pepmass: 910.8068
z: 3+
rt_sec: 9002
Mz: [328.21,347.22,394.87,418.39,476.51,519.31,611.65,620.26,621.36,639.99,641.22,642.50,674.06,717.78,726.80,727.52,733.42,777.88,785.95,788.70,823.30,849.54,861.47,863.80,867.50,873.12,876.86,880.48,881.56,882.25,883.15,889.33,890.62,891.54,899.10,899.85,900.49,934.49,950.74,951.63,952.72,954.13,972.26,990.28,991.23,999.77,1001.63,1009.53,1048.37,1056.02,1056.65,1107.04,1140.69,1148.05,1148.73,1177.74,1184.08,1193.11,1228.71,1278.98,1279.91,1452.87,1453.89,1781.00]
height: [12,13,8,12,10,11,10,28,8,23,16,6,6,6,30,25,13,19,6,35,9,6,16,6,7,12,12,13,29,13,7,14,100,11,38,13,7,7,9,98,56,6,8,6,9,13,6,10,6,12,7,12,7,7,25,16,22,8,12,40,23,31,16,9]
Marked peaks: [(347.22, "y3"), (418.39, "y4"), (519.31, "y5"), (620.26, "y6"), (733.42, "y7"), (880.48, "y8"), (1009.53, "y9"), (1140.69, "y10"), (1452.87, "y13"), (726.80, "y13++"), (777.88, "y14++"), (890.62, "y16++"), (972.26, "y17++"), (788.70, "b5"), (394.87, "b5++"), (951.63, "b6"), (476.51, "b6++"), (1177.74, "b8"), (639.99, "b9++"), (861.47, "b13++"), (999.77, "b15++"), (1056.02, "b16++"), (1107.04, "b17++"), (1278.98, "b21++"), (881.56, "y16-H2O++"), (934.49, "b6-NH3"), (1148.05, "b18-H2O++"), (621.36, "y6 iso1"), (952.72, "b6 iso1"), (1453.89, "y13 iso1")]
Proposed peptide: (tmt)-AVLQFYPETPSQMEFLTTAATR
Confidence: confident, 99%
Precursor error: +1.8 ppm
Explained intensity: 64%
Bonds covered: 13 of 21
Protein match: Williams-beuren syndrome critical region protein (PAPYR_8298, A0ABQ8UDF0)
Residues: 118-139
Protein's organism: Paratrimastix pyriformis
Neutral mass: 2729.399 Da
Order not fixed by the main ion series: A1-F5, P7-E8, P10-Q12, A20-T21

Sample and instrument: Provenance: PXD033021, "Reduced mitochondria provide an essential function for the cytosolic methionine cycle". The sample comes from Paratrimastix pyriformis. Recorded for this sample: material: cells; tmt channels: differential centrifugation subcellular fractions (LOPIT). Digestion enzyme: trypsin. Spectra were recorded on Orbitrap Fusion using CID fragmentation. MS2 resolution: low (0.5 m/z tolerance).